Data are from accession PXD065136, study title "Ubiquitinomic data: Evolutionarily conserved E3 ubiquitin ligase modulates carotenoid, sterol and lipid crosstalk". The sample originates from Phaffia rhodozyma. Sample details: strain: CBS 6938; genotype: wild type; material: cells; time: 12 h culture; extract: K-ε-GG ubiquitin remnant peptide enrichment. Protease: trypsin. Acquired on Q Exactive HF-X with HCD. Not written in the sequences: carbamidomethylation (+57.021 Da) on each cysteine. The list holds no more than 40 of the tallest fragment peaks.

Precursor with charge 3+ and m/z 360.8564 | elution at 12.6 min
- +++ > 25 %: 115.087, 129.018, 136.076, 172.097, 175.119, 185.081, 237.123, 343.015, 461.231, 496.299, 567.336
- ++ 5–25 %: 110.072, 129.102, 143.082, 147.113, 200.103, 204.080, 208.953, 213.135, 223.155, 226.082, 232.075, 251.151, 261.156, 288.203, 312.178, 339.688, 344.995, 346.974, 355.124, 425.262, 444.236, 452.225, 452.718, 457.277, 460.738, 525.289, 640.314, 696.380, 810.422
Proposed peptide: AAQNEAAHLR [99%]
Modifications: none
Molecular formula: C44H73N17O15
Theoretical neutral mass: 1079.5472 Da
Bonds covered: 8 of 9
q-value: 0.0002
Species: Phaffia rhodozyma
Precursor neutral mass: 1079.547 Da
Residues whose order the peaks leave open: none
Identified fragments: 110.072 immonium H | 115.087 a2+ | 143.082 b2+ | 175.119 y1+ | 213.135 y3++ | 288.203 y2+ | 339.688 y6-H2O++ | 425.262 y3+ | 460.738 y8-H2O++ | 461.231 y8-NH3++ | 496.299 y4+ | 567.336 y5+ | 696.380 y6+ | 810.422 y7+